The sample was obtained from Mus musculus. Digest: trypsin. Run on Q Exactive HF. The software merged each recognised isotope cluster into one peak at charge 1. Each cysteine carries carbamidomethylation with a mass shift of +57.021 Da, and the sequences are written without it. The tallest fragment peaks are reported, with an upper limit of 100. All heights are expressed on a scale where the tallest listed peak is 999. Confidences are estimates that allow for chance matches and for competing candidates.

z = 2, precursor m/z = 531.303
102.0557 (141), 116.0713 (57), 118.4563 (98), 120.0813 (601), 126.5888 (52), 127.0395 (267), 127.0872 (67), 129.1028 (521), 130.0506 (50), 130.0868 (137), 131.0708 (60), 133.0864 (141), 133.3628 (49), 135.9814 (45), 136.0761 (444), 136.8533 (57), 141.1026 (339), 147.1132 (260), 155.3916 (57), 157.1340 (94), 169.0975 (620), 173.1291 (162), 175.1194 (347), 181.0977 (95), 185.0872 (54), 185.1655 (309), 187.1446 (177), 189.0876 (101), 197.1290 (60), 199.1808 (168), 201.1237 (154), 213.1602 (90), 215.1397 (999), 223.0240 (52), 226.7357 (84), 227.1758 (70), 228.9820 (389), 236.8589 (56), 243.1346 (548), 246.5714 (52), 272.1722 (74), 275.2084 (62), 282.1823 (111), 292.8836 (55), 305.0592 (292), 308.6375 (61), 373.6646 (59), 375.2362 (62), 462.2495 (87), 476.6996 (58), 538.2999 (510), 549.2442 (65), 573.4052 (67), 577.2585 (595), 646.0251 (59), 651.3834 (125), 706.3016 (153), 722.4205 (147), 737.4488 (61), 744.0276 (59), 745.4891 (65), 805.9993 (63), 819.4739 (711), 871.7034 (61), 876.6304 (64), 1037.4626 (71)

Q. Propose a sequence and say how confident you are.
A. LEPAIYVTR [99%]

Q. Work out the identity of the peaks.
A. 102.0557 Imm-E, 136.0761 Imm-Y, 175.1194 y1, 215.1397 a2, 243.1346 b2, 282.1823 internal PAI, 375.2362 y3, 538.2999 y4, 651.3834 y5, 722.4205 y6, 819.4739 y7